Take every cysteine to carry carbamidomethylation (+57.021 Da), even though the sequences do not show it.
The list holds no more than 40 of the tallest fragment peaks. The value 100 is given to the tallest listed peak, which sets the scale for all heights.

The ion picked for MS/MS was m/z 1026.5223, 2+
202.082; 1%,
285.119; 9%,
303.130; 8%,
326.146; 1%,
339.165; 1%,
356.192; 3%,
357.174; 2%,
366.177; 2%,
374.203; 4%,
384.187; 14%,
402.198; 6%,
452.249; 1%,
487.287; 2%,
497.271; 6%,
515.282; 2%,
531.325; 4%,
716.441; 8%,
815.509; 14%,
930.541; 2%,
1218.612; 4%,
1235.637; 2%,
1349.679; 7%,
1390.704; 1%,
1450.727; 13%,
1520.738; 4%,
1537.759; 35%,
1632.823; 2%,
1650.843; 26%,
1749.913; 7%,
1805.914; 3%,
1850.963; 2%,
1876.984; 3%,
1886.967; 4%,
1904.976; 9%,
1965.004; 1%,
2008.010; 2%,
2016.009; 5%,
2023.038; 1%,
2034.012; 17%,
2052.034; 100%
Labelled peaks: y4 (531.325), y6 +GK (716.441), y7 +V (815.509), y8 +D (930.541), y10 +W(+31.99)S (1235.637), y11 +N (1349.679), y12 +T (1450.727), y13 +S (1537.759), y14 +L (1650.843), y15 +V (1749.913), y16 +T (1850.963), y18 +GG (1965.004), b3 +SGG (202.082), b4 +T (303.130), b5 +V (402.198), b6 +L (515.282), b17 (1805.914), b18 +V (1904.976), y10-NH3 (1218.612), y13-NH3 (1520.738), y14-H2O (1632.823), b4-H2O (285.119), b5-H2O (384.187), b6-H2O (497.271), b18-H2O (1886.967), a5 (374.203), a6 (487.287), a18 (1876.984), p (2052.034)
Possible sequences:
1) SGGTVLSTNW(+31.99)SDVGKRKVE - 0.90
Mods: dioxidation on W10
Intensity explained: 89%
Cleavages seen: 14 of 18
Taxon: Homo sapiens
Precursor neutral mass: 2051.030 Da

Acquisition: Species of origin: Homo sapiens. Sample conditions: strain: HEK 293T cells (expression host); material: purified recombinant Sgk3 protein; extract: GluC digest. Protease: Glu-C. The mass spectrometer was Q Exactive. Processing: isotope clusters collapsed and converted to charge 1; other peaks left as measured.